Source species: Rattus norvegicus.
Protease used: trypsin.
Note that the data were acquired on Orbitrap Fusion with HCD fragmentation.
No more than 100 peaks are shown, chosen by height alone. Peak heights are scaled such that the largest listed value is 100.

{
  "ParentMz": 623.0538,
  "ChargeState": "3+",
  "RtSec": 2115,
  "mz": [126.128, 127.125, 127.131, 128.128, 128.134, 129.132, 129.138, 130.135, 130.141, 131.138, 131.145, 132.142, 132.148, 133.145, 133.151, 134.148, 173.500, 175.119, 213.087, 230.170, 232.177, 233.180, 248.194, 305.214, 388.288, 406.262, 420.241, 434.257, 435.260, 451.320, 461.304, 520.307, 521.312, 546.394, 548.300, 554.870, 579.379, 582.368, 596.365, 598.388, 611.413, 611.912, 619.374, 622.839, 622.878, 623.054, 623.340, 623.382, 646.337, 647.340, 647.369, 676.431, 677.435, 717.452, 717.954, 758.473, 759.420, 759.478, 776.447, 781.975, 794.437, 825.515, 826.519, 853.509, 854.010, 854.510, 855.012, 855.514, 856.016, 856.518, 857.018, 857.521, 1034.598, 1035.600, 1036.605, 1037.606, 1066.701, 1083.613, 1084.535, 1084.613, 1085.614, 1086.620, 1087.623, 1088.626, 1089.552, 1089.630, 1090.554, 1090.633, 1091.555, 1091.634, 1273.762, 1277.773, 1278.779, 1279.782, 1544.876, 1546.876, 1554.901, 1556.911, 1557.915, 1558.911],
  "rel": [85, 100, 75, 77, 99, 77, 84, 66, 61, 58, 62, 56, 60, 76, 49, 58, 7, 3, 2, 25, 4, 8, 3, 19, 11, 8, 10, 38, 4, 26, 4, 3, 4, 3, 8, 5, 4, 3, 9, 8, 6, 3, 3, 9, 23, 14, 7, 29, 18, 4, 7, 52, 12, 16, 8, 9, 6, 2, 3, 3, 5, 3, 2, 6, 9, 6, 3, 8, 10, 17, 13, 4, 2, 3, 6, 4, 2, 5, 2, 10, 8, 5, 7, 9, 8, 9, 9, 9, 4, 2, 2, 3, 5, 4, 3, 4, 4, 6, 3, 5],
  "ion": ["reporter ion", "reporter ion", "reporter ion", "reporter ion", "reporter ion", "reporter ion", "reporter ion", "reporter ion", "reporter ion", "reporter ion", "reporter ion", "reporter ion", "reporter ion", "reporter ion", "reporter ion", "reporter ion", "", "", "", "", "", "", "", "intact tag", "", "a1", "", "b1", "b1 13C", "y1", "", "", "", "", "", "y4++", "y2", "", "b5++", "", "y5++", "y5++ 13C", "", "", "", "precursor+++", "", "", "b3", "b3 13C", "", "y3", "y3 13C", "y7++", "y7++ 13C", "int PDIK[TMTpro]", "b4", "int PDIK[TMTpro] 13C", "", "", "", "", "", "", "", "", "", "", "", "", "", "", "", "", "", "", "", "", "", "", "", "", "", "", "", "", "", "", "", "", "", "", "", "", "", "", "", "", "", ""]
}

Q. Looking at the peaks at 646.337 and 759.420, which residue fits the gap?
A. Subtraction gives 113.083, which matches the residue mass of leucine or isoleucine (L/I) (113.084).

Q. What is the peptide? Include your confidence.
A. [TMTpro]-EPDIK[TMTpro]PQK[TMTpro] (almost certain)

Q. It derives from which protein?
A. BRO1 domain-containing protein BROX (Brox, Q4V8K5), residues 397 to 404.

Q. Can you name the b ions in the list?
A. b1, b3, b4 and b5.

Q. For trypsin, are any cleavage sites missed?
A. No, none.